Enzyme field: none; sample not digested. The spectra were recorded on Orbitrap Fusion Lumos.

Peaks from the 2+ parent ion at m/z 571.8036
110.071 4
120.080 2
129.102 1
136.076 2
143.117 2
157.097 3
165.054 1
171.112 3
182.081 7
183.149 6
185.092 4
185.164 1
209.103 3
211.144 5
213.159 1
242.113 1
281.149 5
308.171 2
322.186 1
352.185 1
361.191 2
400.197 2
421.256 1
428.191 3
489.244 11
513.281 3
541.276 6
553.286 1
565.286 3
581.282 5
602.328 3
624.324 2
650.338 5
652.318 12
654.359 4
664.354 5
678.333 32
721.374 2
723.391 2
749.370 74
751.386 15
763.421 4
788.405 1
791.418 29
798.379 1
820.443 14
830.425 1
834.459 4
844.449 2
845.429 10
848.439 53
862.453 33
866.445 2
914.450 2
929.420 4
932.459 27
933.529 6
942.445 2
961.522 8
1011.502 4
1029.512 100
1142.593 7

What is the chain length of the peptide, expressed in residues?
The peptide has 10 residues.

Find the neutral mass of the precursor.
It comes to 1141.593 Da, via (m/z − 1.00728) × 2.

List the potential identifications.
IPSGWIHAVY
Confidence in the match: very strong

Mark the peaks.
y1 +Y: 182.08
y2 +V: 281.15
y3 +A: 352.19
y4 +H: 489.24
y5 +I: 602.33
y6 +W: 788.41
y7 +G: 845.43
y8 +S: 932.46
y9 +P: 1029.51
b2 +IP: 211.14
b5 +SGW: 541.28
b6 +I: 654.36
b7 +H: 791.42
b8 +A: 862.45
b9 +V: 961.52
y8-H2O: 914.45
y9-H2O: 1011.50
b8-H2O: 844.45
a2: 183.15
a5: 513.28
a7: 763.42
a8: 834.46
a9: 933.53
prec: 1142.59
internal AV-CO: 143.12
internal PS-CO: 157.10
internal AV: 171.11
internal PS: 185.09
internal HA: 209.10
internal PSG: 242.11
internal HAV: 308.17
internal IHA: 322.19
internal IHAV: 421.26
internal PSGW: 428.19
internal PSGWIH: 678.33
H immonium: 110.07
Y immonium: 136.08

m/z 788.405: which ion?
m/z 788.405 is identified as y6, representing the last 6 residues (WIHAVY), charge 1+.